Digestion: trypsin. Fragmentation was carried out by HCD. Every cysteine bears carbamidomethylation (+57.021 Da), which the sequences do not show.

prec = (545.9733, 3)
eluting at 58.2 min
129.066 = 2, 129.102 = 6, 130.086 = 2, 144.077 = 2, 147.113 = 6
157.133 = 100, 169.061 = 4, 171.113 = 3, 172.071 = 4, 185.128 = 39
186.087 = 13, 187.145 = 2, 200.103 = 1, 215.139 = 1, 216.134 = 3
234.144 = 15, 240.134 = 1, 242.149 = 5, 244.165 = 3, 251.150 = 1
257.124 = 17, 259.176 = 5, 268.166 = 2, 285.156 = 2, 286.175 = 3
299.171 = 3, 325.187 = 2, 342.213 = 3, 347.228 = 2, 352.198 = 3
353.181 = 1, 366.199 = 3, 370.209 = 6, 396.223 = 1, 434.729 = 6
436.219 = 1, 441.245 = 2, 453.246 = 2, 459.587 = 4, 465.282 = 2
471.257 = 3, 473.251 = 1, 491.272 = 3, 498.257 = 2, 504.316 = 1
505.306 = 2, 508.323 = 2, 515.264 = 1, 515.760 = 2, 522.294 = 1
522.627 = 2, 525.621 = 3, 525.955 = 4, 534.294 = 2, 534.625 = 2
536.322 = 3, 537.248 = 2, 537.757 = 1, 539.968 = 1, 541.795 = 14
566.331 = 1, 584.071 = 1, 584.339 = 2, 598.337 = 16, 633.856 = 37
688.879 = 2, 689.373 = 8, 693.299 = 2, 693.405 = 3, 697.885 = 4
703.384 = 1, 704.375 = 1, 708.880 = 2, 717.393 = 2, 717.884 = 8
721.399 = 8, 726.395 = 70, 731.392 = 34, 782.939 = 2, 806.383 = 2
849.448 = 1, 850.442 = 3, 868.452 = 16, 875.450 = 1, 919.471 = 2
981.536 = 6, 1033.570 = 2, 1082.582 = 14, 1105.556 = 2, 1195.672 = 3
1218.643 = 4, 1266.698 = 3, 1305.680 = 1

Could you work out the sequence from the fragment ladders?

The 3+ precursor ion, m/z 545.9733, has neutral mass 1634.898 Da.

The y ions, taken from the C-terminus, build up from water plus a proton (19.018):
y1 147.113: +128.095 = K
y2 234.144: +87.031 = S
y3 347.228: +113.084 = L/I
y? 731.392: +384.164 = an unresolved gap
y? 868.452: +137.060 = H
y? 981.536: +113.084 = L/I
y? 1082.582: +101.046 = T
y? 1195.672: +113.090 = L/I
y? 1266.698: +71.026 = A
What remains between the final y ion and the whole peptide (MH+)? 369.21 = an unresolved gap

From the N-terminus, the b series, with one proton (1.007) as its origin:
b2 185.128: +184.121 = a gap (could be A + L/I, in either order)
b3 242.149: +57.021 = G
b4 370.209: +128.060 = Q
b5 441.245: +71.036 = A
b? 1218.643: +777.398 = an unresolved gap

Between the cleavages of b 1218.643 and y 731.392, by the precursor mass: 313.12 = an unresolved gap
Between the cleavages of b 1218.643 and y 347.228, by the precursor mass: 71.04 = A

Sequence with mass gaps: (184.121 Da)GQALTLH(313.12 Da)ALSK. Any L could be I.

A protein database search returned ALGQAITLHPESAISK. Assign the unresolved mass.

AL accounts for the 184.121 gap (calc. 184.121).
PES accounts for the 313.12 gap (calc. 313.127).
The whole peptide comes to 1634.899 Da, against 1634.898 measured.

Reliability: 99%
What each peak is: y_1-18 at 129.102; y_1-17 at 130.086; y_1 at 147.113; a_2 at 157.133; internal-LG at 171.113; b_2 at 185.128; internal-GQ at 186.087; internal-IT-28 at 187.145; internal-QA at 200.103; internal-IT at 215.139; y_2-18 at 216.134; y_2 at 234.144; b_3 at 242.149; internal-LH at 251.150; internal-GQA at 257.124; internal-AIT-18 at 268.166; internal-AIT at 286.175; internal-LGQ at 299.171; a_4 at 342.213; y_3 at 347.228; b_4-18 at 352.198; b_4-17 at 353.181; y_7^2 at 366.199; b_4 at 370.209; y_8^2 at 434.729; b_5 at 441.245; internal-ITLH at 465.282; y_9^2 at 491.272; internal-PESAI at 498.257; y_15^3 at 522.294; y_15^3 iso1 at 522.627; b_6-18 at 536.322; p-18^3 at 539.968; y_10^2 at 541.795; y_11^2 at 598.337; y_12^2 at 633.856; y_13-18^2 at 688.879; y_13-17^2 at 689.373; y_13^2 at 697.885; y_14-18^2 at 717.393; y_14-17^2 at 717.884; y_14^2 at 726.395; y_7 at 731.392; y_15^2 at 782.939; y_8-18 at 850.442; y_8 at 868.452; y_9 at 981.536; y_10 at 1082.582; y_11 at 1195.672; b_12 at 1218.643; y_12 at 1266.698